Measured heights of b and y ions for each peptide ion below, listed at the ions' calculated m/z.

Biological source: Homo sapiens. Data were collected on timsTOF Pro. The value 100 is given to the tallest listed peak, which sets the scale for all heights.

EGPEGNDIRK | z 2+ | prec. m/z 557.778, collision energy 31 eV
{303.214, 44} y2
{416.298, 73} y3
{470.188, 39} b5
{531.325, 64} y4
{584.231, 62} b6
{645.368, 43} y5
{699.258, 40} b7
{968.443, 100} b9

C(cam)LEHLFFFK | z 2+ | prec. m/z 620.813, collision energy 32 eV
{274.122, 28} b2
{294.181, 81} y2
{403.165, 77} b3
{441.250, 100} y3
{540.224, 66} b4
{588.318, 49} y4
{653.308, 55} b5
{701.402, 31} y5
{800.376, 70} b6
{838.461, 25} y6
{947.444, 47} b7
{967.504, 53} y7
{1080.588, 22} y8
{1094.513, 20} b8

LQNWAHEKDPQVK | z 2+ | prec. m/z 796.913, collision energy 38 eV
{242.150, 84} b2
{246.181, 61} y2
{356.193, 32} b3
{471.293, 100} y4
{542.272, 56} b4
{586.320, 71} y5
{714.414, 85} y6
{750.368, 99} b6
{843.457, 44} y7
{879.411, 53} b7
{980.516, 25} y8
{1007.506, 26} b8
{1051.553, 64} y9
{1122.533, 49} b9

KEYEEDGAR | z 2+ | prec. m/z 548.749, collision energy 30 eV
{258.145, 54} b2
{303.178, 68} y3
{418.204, 62} y4
{421.208, 16} b3
{547.247, 50} y5
{550.251, 72} b4
{676.290, 41} y6
{794.320, 54} b6
{839.353, 100} y7
{968.396, 49} y8

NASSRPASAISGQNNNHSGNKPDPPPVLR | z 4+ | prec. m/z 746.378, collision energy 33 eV
{339.719, 100} y6++
{445.758, 59} y8++
{484.324, 61} y4
{581.377, 13} y5
{678.430, 36} y6
{793.457, 13} y7
{842.411, 38} b9
{890.509, 20} y8
{955.496, 38} b10
{1014.504, 14} y19++

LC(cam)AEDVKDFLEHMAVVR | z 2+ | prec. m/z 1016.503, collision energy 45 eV
{274.122, 82} b2
{274.187, 73} y2
{444.293, 85} y4
{474.202, 100} b4
{575.333, 73} y5
{589.229, 95} b5
{688.297, 98} b6
{712.392, 18} y6
{816.392, 17} b7
{841.435, 73} y7
{931.419, 37} b8
{954.519, 17} y8
{1216.614, 33} y10

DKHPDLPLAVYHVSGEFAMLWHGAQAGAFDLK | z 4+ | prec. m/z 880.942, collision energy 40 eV
{260.197, 48} y2
{375.224, 10} y3
{381.188, 28} b3
{543.801, 90} b10++
{557.786, 20} y11++
{593.329, 56} y5
{650.351, 29} y6
{650.825, 75} y12++
{693.862, 39} b12++
{721.388, 9} y7
{743.396, 40} b13++
{786.912, 10} b14++
{879.944, 72} b16++
{881.940, 100} y16++
{916.489, 18} b8
{977.505, 28} y10
{987.526, 9} b9
{988.997, 10} b18++
{1018.488, 46} y19++
{1111.059, 24} b20++
{1249.658, 29} b11
{1267.618, 34} y23++
{1386.716, 57} b12

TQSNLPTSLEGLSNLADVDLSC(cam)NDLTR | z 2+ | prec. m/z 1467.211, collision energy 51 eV
{389.251, 100} y3
{544.273, 19} b5
{618.321, 10} y5
{742.373, 25} b7
{829.405, 24} b8
{865.383, 25} y7
{942.489, 21} b9
{978.467, 47} y8
{1071.532, 28} b10
{1093.494, 27} y9
{1192.563, 19} y10
{1241.637, 23} b12
{1328.669, 53} b13
{1378.627, 21} y12

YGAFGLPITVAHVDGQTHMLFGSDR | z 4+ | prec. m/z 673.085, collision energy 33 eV
{221.092, 40} b2
{290.146, 6} y2
{292.129, 33} b3
{434.199, 35} y4
{481.729, 23} y8++
{532.253, 35} y9++
{581.268, 22} y5
{596.282, 13} y10++
{609.303, 11} b6
{624.793, 23} y11++
{682.307, 23} y12++
{694.352, 100} y6
{706.356, 39} b7
{731.841, 27} y13++
{800.370, 20} y14++
{825.392, 41} y7
{835.889, 23} y15++
{864.441, 7} b17++
{885.423, 7} y16++
{935.947, 24} y17++
{962.451, 15} y8
{992.489, 23} y18++
{1041.015, 21} y19++
{1063.499, 21} y9
{1191.557, 17} y10
{1199.602, 17} y22++
{1248.579, 18} y11
{1363.606, 5} y12

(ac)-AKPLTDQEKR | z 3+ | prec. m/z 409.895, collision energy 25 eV
{338.175, 74} y5++
{432.257, 87} y3
{493.767, 100} y8++
{553.334, 24} b5
{560.315, 47} y4
{675.342, 97} y5
{776.390, 12} y6
{889.474, 29} y7

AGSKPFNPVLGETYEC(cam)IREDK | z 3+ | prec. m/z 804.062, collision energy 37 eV
{216.098, 58} b3
{262.140, 67} y2
{400.208, 64} b8++
{441.246, 19} b5
{449.743, 70} b9++
{506.285, 62} b10++
{534.795, 17} b11++
{547.283, 67} y4
{556.756, 70} y8++
{588.314, 16} b6
{607.280, 94} y9++
{649.841, 44} b13++
{660.367, 31} y5
{700.312, 61} y11++
{702.357, 70} b7
{756.854, 34} y12++
{795.894, 94} b15++
{799.410, 62} b8
{806.388, 80} y13++
{820.398, 100} y6
{854.914, 16} y14++
{898.478, 16} b9
{911.936, 66} y15++
{932.451, 19} b17++
{949.441, 61} y7
{1011.562, 17} b10
{1033.996, 75} y17++
{1075.023, 34} b19++
{1112.504, 88} y8
{1197.626, 17} b12
{1213.552, 39} y9
{1298.674, 92} b13
{1342.594, 16} y10
{1399.616, 36} y11
{1590.780, 47} b15

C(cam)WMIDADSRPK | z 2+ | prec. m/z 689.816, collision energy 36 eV
{347.117, 100} b2
{400.267, 13} y3
{478.158, 74} b3
{487.299, 62} y4
{591.242, 12} b4
{602.326, 17} y5
{673.363, 48} y6
{706.269, 7} b5
{777.306, 7} b6
{788.390, 78} y7
{901.474, 22} y8
{1032.514, 33} y9
{1135.466, 15} b9
{1218.594, 11} y10

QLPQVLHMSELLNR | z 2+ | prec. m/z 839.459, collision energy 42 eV
{242.150, 33} b2
{289.162, 36} y2
{339.203, 19} b3
{402.246, 44} y3
{467.261, 16} b4
{515.330, 100} y4
{566.330, 57} b5
{644.373, 18} y5
{679.414, 26} b6
{731.405, 40} y6
{816.473, 29} b7
{862.445, 40} y7
{947.513, 33} b8
{999.504, 56} y8
{1112.588, 37} y9
{1211.656, 20} y10
{1339.715, 27} y11
{1436.768, 18} y12